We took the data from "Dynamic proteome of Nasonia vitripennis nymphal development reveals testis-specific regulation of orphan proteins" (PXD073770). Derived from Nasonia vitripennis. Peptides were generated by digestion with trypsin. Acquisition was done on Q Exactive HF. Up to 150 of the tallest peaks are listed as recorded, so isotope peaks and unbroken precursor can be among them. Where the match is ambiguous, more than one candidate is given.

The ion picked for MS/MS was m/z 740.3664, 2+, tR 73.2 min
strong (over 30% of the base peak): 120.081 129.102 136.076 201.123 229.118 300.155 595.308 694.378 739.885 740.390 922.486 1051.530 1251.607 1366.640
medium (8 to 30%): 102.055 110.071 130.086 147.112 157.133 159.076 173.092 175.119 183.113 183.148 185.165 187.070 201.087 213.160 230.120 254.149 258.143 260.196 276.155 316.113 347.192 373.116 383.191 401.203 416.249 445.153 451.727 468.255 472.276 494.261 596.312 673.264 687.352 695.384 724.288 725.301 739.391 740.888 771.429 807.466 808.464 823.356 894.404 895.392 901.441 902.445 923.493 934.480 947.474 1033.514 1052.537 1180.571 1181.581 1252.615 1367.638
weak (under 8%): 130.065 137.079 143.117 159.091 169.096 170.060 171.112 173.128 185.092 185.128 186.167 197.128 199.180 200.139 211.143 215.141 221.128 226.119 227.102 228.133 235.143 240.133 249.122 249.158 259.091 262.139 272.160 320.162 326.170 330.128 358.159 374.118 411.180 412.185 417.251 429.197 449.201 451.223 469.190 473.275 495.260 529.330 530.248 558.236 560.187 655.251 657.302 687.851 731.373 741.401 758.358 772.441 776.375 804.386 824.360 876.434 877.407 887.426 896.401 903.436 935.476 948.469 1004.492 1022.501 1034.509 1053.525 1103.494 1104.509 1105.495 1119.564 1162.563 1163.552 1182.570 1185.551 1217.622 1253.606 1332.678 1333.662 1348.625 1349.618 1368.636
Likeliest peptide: IDAEEDLVTFAEK
How sure: 0.99
Other possibilities: nothing close
Modifications: none
Formula: C65H102N14O25
Theoretical neutral mass: 1478.7141 Da
Mass error: +2.8 ppm
Matched intensity: 61%
Bond coverage: 12 of 12
Observed mass: 1478.718 Da
Residues whose order the peaks leave open: none
Peak assignments:
imm E: 102.06
imm F: 120.08
y1-H2O: 129.10
y1-NH3: 130.09
y1: 147.11
int(DA-CO): 159.08
int(AE-CO): 173.09
int(LV-CO): 185.17
int(LV-CO) iso1: 186.17
int(DA): 187.07
int(AE): 201.09
a2: 201.12
int(LV): 213.16
int(TF-CO): 221.13
b2: 229.12
b2 iso1: 230.12
int(TF): 249.12
y2-H2O: 258.14
int(EE): 259.09
a3: 272.16
y2: 276.16
b3: 300.16
int(DAE): 316.11
int(TFA): 320.16
int(AEE): 330.13
y3: 347.19
int(EDL): 358.16
int(EED): 374.12
a4: 401.20
b4: 429.20
int(DAEE): 445.15
int(TFAE): 449.20
y4: 494.26
y4 iso1: 495.26
a5: 530.25
b5: 558.24
y5: 595.31
y5 iso1: 596.31
b6-H2O: 655.25
b6: 673.26
y6: 694.38
y6 iso1: 695.38
y7: 807.47
y7 iso1: 808.46
y8: 922.49
y8 iso1: 923.49
y9-H2O: 1033.51
y9-H2O iso1: 1034.51
y9: 1051.53
y9 iso1: 1052.54
y10-H2O: 1162.56
y10-NH3: 1163.55
y10: 1180.57
y10 iso1: 1181.58
y11: 1251.61
y11 iso1: 1252.62
y12-H2O: 1348.63
y12-H2O iso1: 1349.62
y12: 1366.64
y12 iso1: 1367.64
y12 iso2: 1368.64